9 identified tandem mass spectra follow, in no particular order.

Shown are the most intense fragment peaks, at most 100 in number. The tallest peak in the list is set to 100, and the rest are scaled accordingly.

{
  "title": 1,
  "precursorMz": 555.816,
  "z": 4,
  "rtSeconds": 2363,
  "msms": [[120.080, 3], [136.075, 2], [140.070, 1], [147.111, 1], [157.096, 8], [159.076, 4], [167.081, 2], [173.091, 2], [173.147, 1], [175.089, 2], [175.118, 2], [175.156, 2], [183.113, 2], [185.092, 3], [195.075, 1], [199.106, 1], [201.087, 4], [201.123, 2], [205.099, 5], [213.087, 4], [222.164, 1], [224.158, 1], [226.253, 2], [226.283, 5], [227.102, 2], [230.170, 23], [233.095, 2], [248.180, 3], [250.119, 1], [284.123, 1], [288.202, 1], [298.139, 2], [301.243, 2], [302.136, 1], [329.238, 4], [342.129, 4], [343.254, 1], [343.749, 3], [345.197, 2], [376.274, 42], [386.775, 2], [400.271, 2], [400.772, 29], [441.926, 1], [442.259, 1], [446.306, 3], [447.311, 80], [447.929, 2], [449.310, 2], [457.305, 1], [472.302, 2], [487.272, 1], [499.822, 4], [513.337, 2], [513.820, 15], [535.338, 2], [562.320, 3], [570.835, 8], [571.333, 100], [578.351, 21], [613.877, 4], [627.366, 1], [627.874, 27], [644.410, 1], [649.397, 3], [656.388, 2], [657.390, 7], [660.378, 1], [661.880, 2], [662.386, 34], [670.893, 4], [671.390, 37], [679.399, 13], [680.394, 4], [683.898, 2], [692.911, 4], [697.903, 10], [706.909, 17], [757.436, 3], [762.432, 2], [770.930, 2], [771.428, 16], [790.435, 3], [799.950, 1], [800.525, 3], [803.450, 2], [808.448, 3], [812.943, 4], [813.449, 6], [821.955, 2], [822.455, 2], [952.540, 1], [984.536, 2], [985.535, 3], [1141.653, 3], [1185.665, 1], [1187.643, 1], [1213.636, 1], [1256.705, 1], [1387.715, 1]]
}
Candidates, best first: {"(tmt)-VK(tmt)NPEDLSAETMAK(tmt)": "99%"}
Annotated peaks:
y1 376.274
y2 447.311
y2^2 224.158
y3 578.351
y4 679.399
y5 808.448
b1 329.238
b2^2 343.749
b3^2 400.772
b5^2 513.820
b6 1141.653
b6^2 571.333
b7^2 627.874
b8^2 671.390
b9^2 706.909
b10^2 771.428
b11^2 821.955
y5-H2O 790.435
b9-H2O^2 697.903
b10-H2O^2 762.432
b11-H2O^2 812.943
a1 301.243
int(SA) 159.076
int(AE-CO) 173.091
int(LS-H2O) 183.113
int(PE-CO) 199.106
int(AE) 201.087
int(LS) 201.123
int(TM-CO) 205.099
int(PE) 227.102
int(TM) 233.095
int(AET-H2O) 284.123
int(AET) 302.136
int(PED) 342.129
intact tag 230.170
b11-H2O^2 M+1 813.449
b11^2 M+1 822.455

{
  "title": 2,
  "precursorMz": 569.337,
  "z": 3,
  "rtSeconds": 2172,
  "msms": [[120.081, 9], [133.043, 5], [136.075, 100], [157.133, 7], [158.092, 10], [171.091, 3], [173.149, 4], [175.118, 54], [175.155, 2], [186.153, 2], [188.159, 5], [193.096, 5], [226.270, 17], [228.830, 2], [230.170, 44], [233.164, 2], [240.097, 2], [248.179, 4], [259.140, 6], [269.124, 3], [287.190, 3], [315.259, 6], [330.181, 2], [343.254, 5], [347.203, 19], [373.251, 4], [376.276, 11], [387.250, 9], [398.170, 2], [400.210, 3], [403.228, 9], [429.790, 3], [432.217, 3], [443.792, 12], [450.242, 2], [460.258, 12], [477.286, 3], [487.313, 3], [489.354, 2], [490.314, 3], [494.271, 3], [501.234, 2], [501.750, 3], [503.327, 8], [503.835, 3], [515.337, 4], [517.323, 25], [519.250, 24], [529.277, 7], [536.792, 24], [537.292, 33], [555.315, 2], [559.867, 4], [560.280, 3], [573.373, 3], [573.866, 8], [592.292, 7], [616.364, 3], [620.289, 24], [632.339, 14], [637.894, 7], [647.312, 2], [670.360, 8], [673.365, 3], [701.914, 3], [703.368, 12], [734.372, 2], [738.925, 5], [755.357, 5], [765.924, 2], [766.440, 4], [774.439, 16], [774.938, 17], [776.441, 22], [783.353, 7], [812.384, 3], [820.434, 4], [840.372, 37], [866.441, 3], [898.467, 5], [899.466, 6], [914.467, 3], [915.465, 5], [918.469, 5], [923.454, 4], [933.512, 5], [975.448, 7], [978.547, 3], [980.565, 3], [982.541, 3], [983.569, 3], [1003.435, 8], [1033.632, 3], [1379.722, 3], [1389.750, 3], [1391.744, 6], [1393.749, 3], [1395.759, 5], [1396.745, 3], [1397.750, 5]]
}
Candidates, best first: {"(tmt)-GK(tmt)ELFIQQER": "99%"}
Annotated peaks:
y1 175.118
y3 432.217
y4 560.280
y5 673.365
y6 820.434
y7 933.512
b1 287.190
b3^2 387.250
b4^2 443.792
b5 1033.632
b5^2 517.323
b6^2 573.866
b7^2 637.894
b8^2 701.914
b9^2 766.440
y1-NH3 158.092
F immonium 120.081
intact tag 230.170

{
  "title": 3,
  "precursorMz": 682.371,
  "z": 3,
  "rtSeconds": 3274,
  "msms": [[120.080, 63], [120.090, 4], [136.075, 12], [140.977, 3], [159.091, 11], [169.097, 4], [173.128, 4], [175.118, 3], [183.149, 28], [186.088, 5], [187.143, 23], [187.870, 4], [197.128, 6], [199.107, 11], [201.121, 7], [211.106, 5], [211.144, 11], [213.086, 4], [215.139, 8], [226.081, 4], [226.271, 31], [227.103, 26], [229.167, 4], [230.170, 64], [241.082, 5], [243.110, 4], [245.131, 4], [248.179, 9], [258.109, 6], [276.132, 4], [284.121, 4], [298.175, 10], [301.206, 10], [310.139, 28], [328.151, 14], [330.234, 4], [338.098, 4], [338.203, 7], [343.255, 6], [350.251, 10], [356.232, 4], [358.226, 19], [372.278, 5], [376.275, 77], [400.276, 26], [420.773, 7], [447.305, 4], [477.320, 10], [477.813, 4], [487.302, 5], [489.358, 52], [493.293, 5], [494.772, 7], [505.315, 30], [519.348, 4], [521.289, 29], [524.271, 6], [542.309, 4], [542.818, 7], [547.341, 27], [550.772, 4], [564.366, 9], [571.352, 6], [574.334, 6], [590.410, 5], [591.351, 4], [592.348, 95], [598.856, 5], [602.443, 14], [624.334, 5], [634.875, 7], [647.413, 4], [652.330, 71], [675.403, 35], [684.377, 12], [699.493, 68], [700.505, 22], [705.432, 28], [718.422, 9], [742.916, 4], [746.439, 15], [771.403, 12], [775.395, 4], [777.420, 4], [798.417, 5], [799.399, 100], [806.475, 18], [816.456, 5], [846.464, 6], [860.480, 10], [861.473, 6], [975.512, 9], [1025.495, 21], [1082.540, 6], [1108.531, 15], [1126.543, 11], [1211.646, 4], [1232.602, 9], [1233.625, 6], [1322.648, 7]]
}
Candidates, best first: {"(tmt)-QYMFPETLTISEK(tmt)": "99%"}
Annotated peaks:
y1 376.275
y2 505.315
y3 592.348
y4 705.432
y5 806.475
b1 358.226
b2 521.289
b3 652.330
b4 799.399
b6 1025.495
b7 1126.543
y2-H2O 487.302
y3-H2O 574.334
b7-H2O 1108.531
b9-H2O 1322.648
a1 330.234
a2 493.293
a3 624.334
a4 771.403
int(IS-CO) 173.128
int(TL-CO) 187.143
int(TL-H2O) 197.128
int(PE-CO) 199.107
int(IS) 201.121
int(TL) 215.139
int(PE) 227.103
int(PET-H2O) 310.139
int(PET) 328.151
F immonium 120.080
Y immonium 136.075
intact tag 230.170

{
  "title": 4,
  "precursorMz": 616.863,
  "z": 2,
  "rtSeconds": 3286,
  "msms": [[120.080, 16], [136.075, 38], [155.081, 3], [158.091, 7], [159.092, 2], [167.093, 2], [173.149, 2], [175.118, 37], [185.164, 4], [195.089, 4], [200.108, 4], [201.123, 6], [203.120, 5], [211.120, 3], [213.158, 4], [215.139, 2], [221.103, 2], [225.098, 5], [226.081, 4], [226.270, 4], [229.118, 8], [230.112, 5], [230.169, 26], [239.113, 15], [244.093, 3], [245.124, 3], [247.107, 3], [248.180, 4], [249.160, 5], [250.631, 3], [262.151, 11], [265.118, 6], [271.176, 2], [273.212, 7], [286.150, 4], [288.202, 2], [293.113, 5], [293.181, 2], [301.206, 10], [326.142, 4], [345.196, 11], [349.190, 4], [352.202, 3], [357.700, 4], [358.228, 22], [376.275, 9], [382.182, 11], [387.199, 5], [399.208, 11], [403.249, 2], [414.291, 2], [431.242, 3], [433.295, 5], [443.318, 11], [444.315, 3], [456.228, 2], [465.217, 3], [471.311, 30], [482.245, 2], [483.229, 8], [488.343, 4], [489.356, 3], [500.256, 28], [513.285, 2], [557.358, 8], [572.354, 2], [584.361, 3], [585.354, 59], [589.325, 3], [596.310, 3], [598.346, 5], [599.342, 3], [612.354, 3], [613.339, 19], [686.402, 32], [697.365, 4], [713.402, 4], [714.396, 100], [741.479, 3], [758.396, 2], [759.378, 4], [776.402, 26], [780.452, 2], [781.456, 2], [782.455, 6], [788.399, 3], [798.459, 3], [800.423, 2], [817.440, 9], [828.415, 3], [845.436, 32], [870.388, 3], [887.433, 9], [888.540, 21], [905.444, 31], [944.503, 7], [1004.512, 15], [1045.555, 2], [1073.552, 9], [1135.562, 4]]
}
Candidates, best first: {"(tmt)-DPGVLSFLR": "90%"}
Annotated peaks:
y1 175.118
y2 288.202
y8 888.540
b1 345.196
b4 598.346
b6 798.459
y1-NH3 158.091
y2-NH3 271.176
b6-H2O 780.452
F immonium 120.080
intact tag 230.169

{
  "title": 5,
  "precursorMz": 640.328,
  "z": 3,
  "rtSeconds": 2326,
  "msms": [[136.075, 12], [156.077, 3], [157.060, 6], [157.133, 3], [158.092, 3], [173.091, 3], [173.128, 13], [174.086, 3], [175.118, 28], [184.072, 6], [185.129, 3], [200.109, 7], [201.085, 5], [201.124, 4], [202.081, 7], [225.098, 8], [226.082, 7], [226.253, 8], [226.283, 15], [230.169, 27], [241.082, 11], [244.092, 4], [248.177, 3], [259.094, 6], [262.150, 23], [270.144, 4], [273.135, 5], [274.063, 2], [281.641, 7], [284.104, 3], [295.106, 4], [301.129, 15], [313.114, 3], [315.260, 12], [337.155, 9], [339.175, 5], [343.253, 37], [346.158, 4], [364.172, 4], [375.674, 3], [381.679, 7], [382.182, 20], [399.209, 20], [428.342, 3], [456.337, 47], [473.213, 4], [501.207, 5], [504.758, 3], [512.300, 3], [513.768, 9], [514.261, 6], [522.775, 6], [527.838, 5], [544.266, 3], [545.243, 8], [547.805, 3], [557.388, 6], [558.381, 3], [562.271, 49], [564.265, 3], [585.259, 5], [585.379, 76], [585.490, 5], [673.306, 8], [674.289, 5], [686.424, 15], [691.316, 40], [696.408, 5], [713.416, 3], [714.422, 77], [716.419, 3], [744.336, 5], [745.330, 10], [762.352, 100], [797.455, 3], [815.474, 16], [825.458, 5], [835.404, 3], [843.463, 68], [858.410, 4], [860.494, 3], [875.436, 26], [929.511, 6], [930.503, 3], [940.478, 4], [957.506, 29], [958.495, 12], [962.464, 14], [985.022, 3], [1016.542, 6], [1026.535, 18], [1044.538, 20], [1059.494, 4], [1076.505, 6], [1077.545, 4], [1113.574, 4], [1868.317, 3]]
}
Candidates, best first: {"(tmt)-ILEEENSLAEYHSR": "99%"}
Annotated peaks:
y1 175.118
y2 262.150
y3 399.209
y3^2 200.109
y4 562.271
y4^2 281.641
y5 691.316
y5^2 346.158
y6 762.352
y6^2 381.679
y7 875.436
y8 962.464
y9 1076.505
b1 343.253
b2 456.337
b3 585.379
b4 714.422
b5 843.463
b6 957.506
b7 1044.538
y1-NH3 158.092
y3-NH3 382.182
y4-H2O 544.266
y4-NH3 545.243
y5-H2O 673.306
y5-NH3 674.289
y5-H2O^2 337.155
y6-H2O 744.336
y6-NH3 745.330
y7-NH3 858.410
b4-H2O 696.408
b5-H2O 825.458
b6-NH3 940.478
b7-H2O 1026.535
a1 315.260
a2 428.342
a3 557.388
a4 686.424
a5 815.474
a6 929.511
a7 1016.542
int(LA-CO) 157.133
int(AE-CO) 173.091
int(SL-CO) 173.128
int(NS-CO) 174.086
int(NS-H2O) 184.072
int(LA) 185.129
int(AE) 201.085
int(SL) 201.124
int(NS) 202.081
int(HS) 225.098
int(EN-H2O) 226.082
int(EE-H2O) 241.082
int(EN) 244.092
int(EE) 259.094
int(YH-CO) 273.135
int(YH) 301.129
int(AEYH) 501.207
Y immonium 136.075
intact tag 230.169

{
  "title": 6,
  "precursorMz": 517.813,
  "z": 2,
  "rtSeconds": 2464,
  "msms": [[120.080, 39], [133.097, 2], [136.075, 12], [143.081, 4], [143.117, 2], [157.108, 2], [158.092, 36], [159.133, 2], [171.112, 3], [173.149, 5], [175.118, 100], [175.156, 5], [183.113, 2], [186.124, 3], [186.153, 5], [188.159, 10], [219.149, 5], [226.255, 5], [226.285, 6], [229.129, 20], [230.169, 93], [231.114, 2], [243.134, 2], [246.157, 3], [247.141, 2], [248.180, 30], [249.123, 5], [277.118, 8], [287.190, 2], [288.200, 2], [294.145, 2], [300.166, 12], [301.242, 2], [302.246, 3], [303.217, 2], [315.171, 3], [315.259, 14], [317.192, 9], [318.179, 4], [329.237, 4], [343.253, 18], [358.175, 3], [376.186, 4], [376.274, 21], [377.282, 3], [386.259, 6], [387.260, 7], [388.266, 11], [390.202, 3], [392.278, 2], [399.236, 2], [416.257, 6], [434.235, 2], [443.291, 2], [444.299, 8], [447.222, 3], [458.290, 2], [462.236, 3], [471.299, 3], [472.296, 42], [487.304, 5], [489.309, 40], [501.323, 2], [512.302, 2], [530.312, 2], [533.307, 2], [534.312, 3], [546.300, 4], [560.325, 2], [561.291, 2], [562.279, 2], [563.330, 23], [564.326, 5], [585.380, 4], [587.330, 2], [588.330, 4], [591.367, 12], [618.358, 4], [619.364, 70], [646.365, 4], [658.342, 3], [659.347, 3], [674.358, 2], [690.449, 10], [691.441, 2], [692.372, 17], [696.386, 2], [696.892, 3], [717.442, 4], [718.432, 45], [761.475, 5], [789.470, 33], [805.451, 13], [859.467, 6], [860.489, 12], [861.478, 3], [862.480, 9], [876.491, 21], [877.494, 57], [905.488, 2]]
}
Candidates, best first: {"(tmt)-LEFVAAR": "98%"}
Annotated peaks:
y1 175.118
y2 246.157
y3 317.192
y4 416.257
y5 563.330
y6 692.372
b1 343.253
b2 472.296
b3 619.364
b4 718.432
b5 789.470
y1-H2O 157.108
y1-NH3 158.092
y2-NH3 229.129
y3-NH3 300.166
y4-NH3 399.236
y5-NH3 546.300
y6-H2O 674.358
a1 315.259
a2 444.299
a3 591.367
a5 761.475
int(AA) 143.081
int(VA-CO) 143.117
int(VA) 171.112
int(FV-CO) 219.149
int(FV) 247.141
int(EF-CO) 249.123
int(EF) 277.118
int(FVA) 318.179
int(EFV-H2O) 358.175
int(EFV) 376.186
int(EFVA) 447.222
F immonium 120.080
intact tag 230.169

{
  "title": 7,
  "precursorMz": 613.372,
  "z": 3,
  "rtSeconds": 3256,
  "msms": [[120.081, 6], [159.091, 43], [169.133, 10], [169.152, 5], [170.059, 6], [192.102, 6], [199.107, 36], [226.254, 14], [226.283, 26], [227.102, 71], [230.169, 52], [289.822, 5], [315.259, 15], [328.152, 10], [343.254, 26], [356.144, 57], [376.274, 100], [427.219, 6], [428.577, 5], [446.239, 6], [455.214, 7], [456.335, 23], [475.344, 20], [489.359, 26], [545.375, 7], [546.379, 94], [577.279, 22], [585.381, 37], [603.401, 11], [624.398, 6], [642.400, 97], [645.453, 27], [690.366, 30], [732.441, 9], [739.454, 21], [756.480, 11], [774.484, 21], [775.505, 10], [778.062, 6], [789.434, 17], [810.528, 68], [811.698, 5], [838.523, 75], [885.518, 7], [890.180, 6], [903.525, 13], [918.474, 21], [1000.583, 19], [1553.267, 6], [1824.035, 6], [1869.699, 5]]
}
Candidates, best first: {"(tmt)-LLEGPVPEEVGLK(tmt)": "99%"}
Annotated peaks:
y1 376.274
y2 489.359
y3 546.379
y4 645.453
y5 774.484
y6 903.525
y7 1000.583
b1 343.254
b2 456.335
b3 585.381
b4 642.400
b5 739.454
b6 838.523
y5-H2O 756.480
y6-H2O 885.518
b4-H2O 624.398
a1 315.259
a6 810.528
int(PE-CO) 199.107
int(PE) 227.102
int(PEE) 356.144
int(VPEE) 455.214
intact tag 230.169

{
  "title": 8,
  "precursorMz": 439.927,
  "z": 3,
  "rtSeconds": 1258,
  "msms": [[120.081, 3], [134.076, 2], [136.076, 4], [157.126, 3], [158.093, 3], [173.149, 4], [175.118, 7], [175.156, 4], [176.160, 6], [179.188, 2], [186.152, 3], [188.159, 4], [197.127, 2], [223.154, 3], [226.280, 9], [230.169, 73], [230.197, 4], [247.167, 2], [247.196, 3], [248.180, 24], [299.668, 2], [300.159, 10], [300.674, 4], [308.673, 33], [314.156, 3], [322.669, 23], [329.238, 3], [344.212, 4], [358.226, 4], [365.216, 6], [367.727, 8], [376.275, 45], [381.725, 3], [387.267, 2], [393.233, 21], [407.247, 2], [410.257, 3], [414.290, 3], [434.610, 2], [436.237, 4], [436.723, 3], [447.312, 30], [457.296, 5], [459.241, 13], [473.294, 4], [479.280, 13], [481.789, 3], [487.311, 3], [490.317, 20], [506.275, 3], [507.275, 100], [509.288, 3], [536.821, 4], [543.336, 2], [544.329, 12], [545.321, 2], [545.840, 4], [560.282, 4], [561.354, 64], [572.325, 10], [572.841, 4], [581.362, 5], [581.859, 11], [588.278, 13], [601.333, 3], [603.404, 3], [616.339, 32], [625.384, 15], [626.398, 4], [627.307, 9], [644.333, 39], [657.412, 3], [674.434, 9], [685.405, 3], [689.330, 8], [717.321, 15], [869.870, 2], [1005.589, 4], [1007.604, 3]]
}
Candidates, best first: {"(tmt)-YNHINAK(tmt)": "99%"}
Annotated peaks:
y1 376.275
y2 447.312
y3 561.354
y4 674.434
b1 393.233
b2 507.275
b3 644.333
b3^2 322.669
b5^2 436.237
y3-NH3 544.329
y4-NH3 657.412
b3-NH3 627.307
b3-NH3^2 314.156
a2 479.280
a3 616.339
Y immonium 136.076
intact tag 230.169

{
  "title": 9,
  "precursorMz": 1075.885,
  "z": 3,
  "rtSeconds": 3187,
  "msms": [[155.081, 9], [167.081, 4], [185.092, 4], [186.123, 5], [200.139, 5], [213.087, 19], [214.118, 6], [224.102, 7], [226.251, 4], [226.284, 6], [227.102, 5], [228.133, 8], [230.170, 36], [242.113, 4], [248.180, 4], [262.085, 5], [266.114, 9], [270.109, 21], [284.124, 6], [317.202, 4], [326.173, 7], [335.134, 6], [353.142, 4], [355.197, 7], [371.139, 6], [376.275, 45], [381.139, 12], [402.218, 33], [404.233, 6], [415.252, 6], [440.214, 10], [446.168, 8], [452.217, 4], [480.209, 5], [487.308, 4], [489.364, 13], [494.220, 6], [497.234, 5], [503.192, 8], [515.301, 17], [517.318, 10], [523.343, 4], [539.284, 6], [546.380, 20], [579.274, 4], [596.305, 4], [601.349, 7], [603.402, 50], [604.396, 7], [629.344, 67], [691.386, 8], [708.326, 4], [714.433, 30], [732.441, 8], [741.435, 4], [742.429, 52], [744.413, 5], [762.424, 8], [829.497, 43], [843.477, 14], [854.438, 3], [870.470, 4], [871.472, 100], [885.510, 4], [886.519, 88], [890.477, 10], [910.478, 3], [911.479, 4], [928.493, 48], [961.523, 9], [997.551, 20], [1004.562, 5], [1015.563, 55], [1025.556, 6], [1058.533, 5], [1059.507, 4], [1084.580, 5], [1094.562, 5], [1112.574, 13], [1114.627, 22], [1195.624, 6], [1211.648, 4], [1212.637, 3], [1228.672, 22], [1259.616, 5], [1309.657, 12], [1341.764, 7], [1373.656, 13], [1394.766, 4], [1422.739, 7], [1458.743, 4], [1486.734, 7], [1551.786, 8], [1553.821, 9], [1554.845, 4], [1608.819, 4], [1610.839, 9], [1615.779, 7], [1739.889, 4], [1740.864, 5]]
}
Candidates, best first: {"(tmt)-GDINIEGPSM(ox)NIEGPDLNVEGPEGGLK(tmt)": "99%"}
Annotated peaks:
y1 376.275
y2 489.364
y3 546.380
y4 603.402
y5 732.441
y6 829.497
y6^2 415.252
y7 886.519
y8 1015.563
y9 1114.627
y10 1228.672
y11 1341.764
y13 1553.821
y15 1739.889
b2 402.218
b3 515.301
b4 629.344
b5 742.429
b6 871.472
b7 928.493
b9 1112.574
b10 1259.616
b11 1373.656
b12 1486.734
b13 1615.779
y5-H2O 714.433
y8-H2O 997.551
y10-NH3 1211.648
b6-NH3 854.438
b7-H2O 910.478
b9-H2O 1094.562
b11-CH4SO 1309.657
b12-CH4SO 1422.739
b13-CH4SO 1551.786
a3 487.308
a4 601.349
a6 843.477
a9 1084.580
a12 1458.743
int(GP) 155.081
int(PS-H2O) 167.081
int(PS) 185.092
int(NV-CO) 186.123
int(IN-CO) 200.139
int(PD) 213.087
int(NV) 214.118
int(GPS-H2O) 224.102
int(PE) 227.102
int(IN) 228.133
int(GPS) 242.113
int(M(ox)N) 262.085
int(EGP-H2O) 266.114
int(GPD) 270.109
int(EGP) 284.124
int(PDL) 326.173
int(PDLN) 440.214
int(PSM(ox)N) 446.168
int(PDLNV) 539.284
intact tag 230.170
b7-H2O M+1 911.479

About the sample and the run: The sample is from Homo sapiens. The sample: strain: SaOS-2; material: osteosarcoma cells; tmt mix: MST4 overexpression and empty vector control, three replicates each. The peptides come from proteins digested with trypsin. The measurements used Orbitrap Fusion as the mass spectrometer and HCD for fragmentation.